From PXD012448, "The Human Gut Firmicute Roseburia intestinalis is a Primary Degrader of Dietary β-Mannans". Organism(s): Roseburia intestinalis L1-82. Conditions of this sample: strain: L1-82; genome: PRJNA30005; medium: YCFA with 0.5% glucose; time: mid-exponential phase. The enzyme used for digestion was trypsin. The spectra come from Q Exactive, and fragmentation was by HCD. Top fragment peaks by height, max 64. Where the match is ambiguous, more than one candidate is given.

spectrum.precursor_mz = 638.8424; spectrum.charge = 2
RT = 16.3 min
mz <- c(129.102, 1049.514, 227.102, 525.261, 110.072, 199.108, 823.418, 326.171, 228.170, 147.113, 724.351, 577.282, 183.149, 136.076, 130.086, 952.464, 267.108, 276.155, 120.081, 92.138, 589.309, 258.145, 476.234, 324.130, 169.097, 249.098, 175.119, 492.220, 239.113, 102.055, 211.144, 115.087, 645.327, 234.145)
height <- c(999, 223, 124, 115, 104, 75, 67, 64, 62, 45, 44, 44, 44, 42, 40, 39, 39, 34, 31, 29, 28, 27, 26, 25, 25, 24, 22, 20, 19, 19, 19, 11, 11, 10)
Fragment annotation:
147.113: y_1 +K
276.155: y_2 +E
476.234: y_4 +AE
577.282: y_5 +T
724.351: y_6 +F
823.418: y_7 +V
952.464: y_8 +E
1049.514: y_9 +P
525.261: y_9 2+
589.309: y_10 2+ +K
228.170: b_2 +VK
129.102: y_1-H2O
130.086: y_1-NH3
258.145: y_2-H2O
211.144: b_2-NH3
326.171: int PEV
645.327: int PEVFTA
102.055: immonium E
120.081: immonium F
Candidate: VKPEVFTAEEK
Conf.: secure, 99%
Runners-up: nothing close
Modified residues: none; Formula: C58H93N13O19; Calculated monoisotopic mass: 1275.6711 Da; Cleavages seen: 9 of 10; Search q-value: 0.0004; From protein: AICARFT/IMPCHase bienzyme (purH, C7GEX3); Protein's organism: Roseburia intestinalis; Precursor neutral mass: 1275.670 Da; Residues the ladder does not order: A8-E9